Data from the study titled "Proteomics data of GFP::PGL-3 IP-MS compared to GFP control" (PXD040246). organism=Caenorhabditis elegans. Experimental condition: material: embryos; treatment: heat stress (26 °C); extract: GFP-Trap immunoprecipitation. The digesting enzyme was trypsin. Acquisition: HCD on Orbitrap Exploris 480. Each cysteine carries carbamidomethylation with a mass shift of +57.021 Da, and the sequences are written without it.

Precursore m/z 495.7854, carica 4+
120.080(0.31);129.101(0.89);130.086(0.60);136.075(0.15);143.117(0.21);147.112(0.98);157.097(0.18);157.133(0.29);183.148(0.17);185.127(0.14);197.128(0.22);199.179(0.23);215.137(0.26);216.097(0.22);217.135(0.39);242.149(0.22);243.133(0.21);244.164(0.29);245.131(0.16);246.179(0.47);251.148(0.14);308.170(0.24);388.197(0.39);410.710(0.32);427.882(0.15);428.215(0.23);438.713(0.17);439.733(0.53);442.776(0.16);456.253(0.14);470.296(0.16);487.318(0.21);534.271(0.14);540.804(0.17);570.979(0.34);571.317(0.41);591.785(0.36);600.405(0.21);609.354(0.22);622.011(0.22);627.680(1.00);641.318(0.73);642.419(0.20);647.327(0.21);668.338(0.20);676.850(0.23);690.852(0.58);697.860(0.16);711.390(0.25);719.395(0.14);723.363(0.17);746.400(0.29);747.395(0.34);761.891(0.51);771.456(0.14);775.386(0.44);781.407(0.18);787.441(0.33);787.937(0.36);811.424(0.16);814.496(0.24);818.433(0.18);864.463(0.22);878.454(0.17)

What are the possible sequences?
1. VGLHHKLDHEDVIQIVK: 90%

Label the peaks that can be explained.
129.101 a2
130.086 y1-NH3
147.112 y1
157.097 b2
242.149 int(IQ)
244.164 y4^2
246.179 y2
251.148 int(LH)
308.170 int(GLH)
427.882 b11^3
428.215 b11^3+i
470.296 y4-NH3
487.318 y4
540.804 y9^2
570.979 y14^3
571.317 y14^3+i
600.405 y5
627.680 y16^3
641.318 b11^2
690.852 b12^2
747.395 b13^2
787.441 y13^2
787.937 y13^2+i
811.424 b14^2
814.496 y7